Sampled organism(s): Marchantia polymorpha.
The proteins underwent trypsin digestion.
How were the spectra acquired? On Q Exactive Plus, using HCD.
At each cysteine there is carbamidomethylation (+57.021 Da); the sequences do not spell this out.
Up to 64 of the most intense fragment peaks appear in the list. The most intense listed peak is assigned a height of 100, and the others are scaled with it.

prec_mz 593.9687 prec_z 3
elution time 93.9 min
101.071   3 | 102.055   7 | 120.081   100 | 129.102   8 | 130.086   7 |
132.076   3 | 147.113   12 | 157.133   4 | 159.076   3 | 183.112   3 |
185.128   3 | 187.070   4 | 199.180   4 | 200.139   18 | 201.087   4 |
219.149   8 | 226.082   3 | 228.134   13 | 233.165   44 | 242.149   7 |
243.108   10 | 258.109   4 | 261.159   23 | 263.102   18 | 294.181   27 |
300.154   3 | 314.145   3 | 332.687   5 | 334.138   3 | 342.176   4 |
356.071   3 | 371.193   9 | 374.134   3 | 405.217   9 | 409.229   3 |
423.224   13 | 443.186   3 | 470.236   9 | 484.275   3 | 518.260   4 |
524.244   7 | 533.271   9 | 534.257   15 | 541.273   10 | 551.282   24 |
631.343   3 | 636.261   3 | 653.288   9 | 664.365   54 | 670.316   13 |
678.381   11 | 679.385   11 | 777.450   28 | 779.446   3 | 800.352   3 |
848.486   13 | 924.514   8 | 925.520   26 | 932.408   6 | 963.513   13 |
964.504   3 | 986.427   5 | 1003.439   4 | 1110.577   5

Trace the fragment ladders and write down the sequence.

With a charge of 3+, the precursor at m/z 593.9687 amounts to 1778.884 Da as a neutral molecule.

Start at 19.018 (water plus a proton) and follow the y series from the C-terminus:
y1 147.113: +128.095 = K
y2 294.181: +147.068 = F
y3 423.224: +129.043 = E
y4 551.282: +128.058 = Q
y5 664.365: +113.083 = L/I
y6 777.450: +113.085 = L/I
y7 848.486: +71.036 = A
y8 963.513: +115.027 = D
y9 1110.577: +147.064 = F
From the final y ion to the whole peptide (MH+): 669.31 = an unassigned stretch

From the N-terminus, the b series, with one proton (1.007) as its origin:
b2 228.134: +227.127 = a gap, perhaps A + R, or L/I + N, or Q + V
b3 342.176: +114.042 = N
b4 470.236: +128.060 = Q
b5 541.273: +71.037 = A
b6 670.316: +129.043 = E
b8 932.408: +262.092 = a gap, perhaps D + F, or M + M
b9 1003.439: +71.031 = A

That gives <227.127>NQAEFDALLQEFK; these steps do not settle the rest. L is written for L/I.

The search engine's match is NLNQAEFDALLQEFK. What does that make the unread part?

NL weighs 227.127, for the gap of 227.127.
Its calculated mass is 1778.884 Da, and the precursor gives 1778.884.

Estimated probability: 0.99
Ion assignments: 101.071: Imm-Q; 102.055: Imm-E; 120.081: Imm-F; 129.102: y1-H2O; 130.086: y1-NH3; 147.113: y1; 157.133: internal-AL-CO; 159.076: internal-DA-CO; 185.128: internal-AL; 187.070: internal-DA; 200.139: a2; 201.087: internal-AE; 228.134: b2; 242.149: internal-LQ; 243.108: internal-NQ; 258.109: internal-QE; 263.102: internal-FD; 294.181: y2; 300.154: internal-DAL; 314.145: internal-NQA; 332.687: y5(2+); 334.138: internal-FDA; 342.176: b3; 371.193: internal-LQE; 405.217: y3-H2O; 423.224: y3; 443.186: internal-NQAE; 470.236: b4; 484.275: internal-LLQE; 518.260: y13(3+); 524.244: b5-NH3; 533.271: y4-H2O; 534.257: y4-NH3; 541.273: b5; 551.282: y4; 653.288: b6-NH3; 664.365: y5; 670.316: b6; 777.450: y6; 800.352: b7-NH3; 848.486: y7; 932.408: b8; 963.513: y8; 986.427: b9-NH3; 1003.439: b9; 1110.577: y9